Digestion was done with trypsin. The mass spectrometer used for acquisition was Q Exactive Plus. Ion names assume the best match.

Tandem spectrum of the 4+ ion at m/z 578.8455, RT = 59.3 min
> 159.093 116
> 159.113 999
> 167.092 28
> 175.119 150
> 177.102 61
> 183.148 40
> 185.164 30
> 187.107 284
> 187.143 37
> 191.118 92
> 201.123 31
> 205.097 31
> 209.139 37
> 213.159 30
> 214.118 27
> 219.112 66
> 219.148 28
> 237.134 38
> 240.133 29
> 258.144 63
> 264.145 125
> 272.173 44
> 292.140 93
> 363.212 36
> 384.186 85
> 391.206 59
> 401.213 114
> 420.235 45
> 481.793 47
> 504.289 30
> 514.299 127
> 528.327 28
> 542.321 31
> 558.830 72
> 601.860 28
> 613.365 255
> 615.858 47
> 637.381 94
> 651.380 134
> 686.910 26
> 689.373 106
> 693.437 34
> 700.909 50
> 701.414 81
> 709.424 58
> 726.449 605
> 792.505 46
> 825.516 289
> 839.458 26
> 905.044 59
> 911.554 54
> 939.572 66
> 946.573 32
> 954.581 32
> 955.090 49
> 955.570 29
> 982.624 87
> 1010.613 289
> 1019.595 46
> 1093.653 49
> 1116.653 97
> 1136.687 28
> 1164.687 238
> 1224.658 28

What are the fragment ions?
  159.11 a2
  726.45 y6
  825.52 y7
  187.11 b2
  613.37 y5
  175.12 y1
  514.30 y4
  401.21 y3
  1116.65 y10
  292.14 int. PGH
  191.12 int. AF-CO
  384.19 y3-NH3
  558.83 y10(2+)
  219.11 int. AF
  258.14 b3
  391.21 int. VPGH
  905.04 y16(2+)
  709.42 y19(3+)
  955.09 y17(2+) isotope
  481.79 y8(2+)
  1019.60 y9
  237.13 int. HV
  209.14 int. HV-CO
  954.58 y17(2+)
  213.16 int. IV
  185.16 int. IV-CO
  504.29 int. PGHVL
  240.13 b3-H2O
  214.12 int. VN

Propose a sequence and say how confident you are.
SVAFVNLRPIVPGHVLVIPER
Certainty: 0.99

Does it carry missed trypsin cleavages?
No missed cleavages.